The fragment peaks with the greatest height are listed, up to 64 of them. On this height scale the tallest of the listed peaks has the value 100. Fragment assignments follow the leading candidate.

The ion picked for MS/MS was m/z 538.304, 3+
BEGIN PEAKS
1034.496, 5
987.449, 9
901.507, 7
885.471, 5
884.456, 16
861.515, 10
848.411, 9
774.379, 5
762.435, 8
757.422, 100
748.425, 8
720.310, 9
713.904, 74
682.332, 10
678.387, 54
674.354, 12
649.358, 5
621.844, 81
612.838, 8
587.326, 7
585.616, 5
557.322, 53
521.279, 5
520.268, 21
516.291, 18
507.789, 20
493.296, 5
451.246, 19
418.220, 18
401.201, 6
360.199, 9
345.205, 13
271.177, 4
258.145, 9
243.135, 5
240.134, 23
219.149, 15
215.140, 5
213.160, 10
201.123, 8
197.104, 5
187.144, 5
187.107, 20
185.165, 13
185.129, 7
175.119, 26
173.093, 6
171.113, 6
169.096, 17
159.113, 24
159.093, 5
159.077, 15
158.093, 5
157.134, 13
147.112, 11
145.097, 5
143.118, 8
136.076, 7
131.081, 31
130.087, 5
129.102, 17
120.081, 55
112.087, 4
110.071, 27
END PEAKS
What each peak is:
112.087  imm(R-NH3)
131.081  SA-CO internal
143.118  VA-CO internal
145.097  AT-CO internal
157.134  AL-CO internal
158.093  y1-NH3
159.077  SA internal
159.113  a2
169.096  b2-H2O
171.113  VA internal
173.093  AT internal
175.119  y1
185.129  AL internal
185.165  VL-CO internal
187.107  b2
213.160  VL internal
215.140  LE-CO internal
240.134  b3-H2O
243.135  LE internal
258.145  b3
345.205  y6++
401.201  SALE internal
451.246  y8++
507.789  y9++
557.322  y10++
612.838  y11-H2O++
621.844  y11++
678.387  y12++
713.904  y13++
757.422  y14++
884.456  y8-NH3
Peptide call: VSALEVLPDRVATSR
Confidence: near certain
Lower-ranked matches: -
Calculated mass: 1611.8944 Da | Matched intensity: 66% | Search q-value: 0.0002 | Order not fixed by the main ion series: P8-D9, R10-S14

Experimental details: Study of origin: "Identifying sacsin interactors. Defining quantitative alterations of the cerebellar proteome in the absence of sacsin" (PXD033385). Organisms in this study: Homo sapiens and Mus musculus. The sample: strain: C57BL/6; material: cerebellum; genotype: wild type; extract: whole tissue lysate (8 M urea); method: Orbitrap Exploris 480. The peptides come from proteins digested with trypsin. MS2 fragmentation method: HCD.